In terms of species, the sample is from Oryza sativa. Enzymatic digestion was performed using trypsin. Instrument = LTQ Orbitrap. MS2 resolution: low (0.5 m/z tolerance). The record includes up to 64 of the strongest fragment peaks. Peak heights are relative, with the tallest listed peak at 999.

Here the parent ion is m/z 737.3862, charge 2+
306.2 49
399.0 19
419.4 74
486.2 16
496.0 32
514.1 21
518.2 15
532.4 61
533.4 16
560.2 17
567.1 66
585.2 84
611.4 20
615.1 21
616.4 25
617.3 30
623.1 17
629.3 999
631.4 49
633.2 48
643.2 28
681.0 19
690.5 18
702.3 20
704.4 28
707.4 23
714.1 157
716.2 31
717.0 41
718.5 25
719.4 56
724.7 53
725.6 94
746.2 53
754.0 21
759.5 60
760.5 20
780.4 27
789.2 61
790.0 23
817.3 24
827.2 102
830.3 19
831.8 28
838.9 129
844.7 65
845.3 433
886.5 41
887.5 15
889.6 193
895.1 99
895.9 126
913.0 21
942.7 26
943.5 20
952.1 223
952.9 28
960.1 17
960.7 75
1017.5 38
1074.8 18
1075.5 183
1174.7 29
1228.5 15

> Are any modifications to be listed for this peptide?
None.

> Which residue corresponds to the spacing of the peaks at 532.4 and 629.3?
The spacing of 96.9 matches proline (P), whose residue mass is 97.1.

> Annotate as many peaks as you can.
532.4 is y5, 629.3 is y6 +P, 889.6 is y8 +FL, 1075.5 is y10 +DA, 1174.7 is y11 +V, 585.2 is b6, 845.3 is b8 +FL, 725.6 is y7-NH3, 704.4 is a7, 533.4 is y5 13C

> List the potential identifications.
EVAVDAFLPANTAR
Confidence: 0.99

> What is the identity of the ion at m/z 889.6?
m/z 889.6 is y8: the last 8 residues (FLPANTAR), charge 1+.

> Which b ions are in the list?
b6 and b8.

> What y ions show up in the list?
y5, y6, y8, y10 and y11.